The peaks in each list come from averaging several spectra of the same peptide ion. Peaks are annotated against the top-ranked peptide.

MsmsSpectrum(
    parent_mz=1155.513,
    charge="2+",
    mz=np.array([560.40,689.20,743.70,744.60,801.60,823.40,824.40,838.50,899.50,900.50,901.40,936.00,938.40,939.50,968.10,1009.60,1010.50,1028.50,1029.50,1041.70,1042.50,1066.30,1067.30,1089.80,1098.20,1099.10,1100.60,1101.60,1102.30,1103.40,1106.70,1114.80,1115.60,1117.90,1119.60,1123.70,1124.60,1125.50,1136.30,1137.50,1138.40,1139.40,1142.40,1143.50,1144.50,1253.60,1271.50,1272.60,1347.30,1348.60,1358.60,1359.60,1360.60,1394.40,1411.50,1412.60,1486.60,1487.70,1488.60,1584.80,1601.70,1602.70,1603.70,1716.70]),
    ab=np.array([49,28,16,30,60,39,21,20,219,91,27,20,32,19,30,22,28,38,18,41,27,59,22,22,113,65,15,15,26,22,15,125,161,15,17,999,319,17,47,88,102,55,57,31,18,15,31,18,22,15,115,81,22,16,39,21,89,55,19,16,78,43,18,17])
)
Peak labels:
* 560.40 = y5+
* 689.20 = y6+
* 801.60 = y14++
* 899.50 = y8+
* 900.50 = y8+ M+1
* 968.10 = y17++
* 1010.50 = y9-H2O+
* 1028.50 = y9+
* 1029.50 = y9+ M+1
* 1041.70 = y18++
* 1098.20 = y19++
* 1142.40 = y10+
* 1143.50 = y10+ M+1
* 1271.50 = y11+
* 1272.60 = y11+ M+1
* 1358.60 = y12+
* 1359.60 = y12+ M+1
* 1411.50 = b12+
* 1412.60 = b12+ M+1
* 1486.60 = y13+
* 1487.70 = y13+ M+1
* 1601.70 = y14+
* 1602.70 = y14+ M+1
Peptide: DIFAM(ox)DDKSENEPIENEAAR - very high
PTMs: oxidation on M5
Molecular formula: C95H148N26O39S
Calculated mass: 2309.0118 Da
Bond coverage: 12 of 19
Order taken from the database: A4-D6, P13-I14, N16-R20

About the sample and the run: The sample originates from Rattus norvegicus. Fragmentation mode: CID. Fragment masses are of low resolution, good to about 0.5 m/z.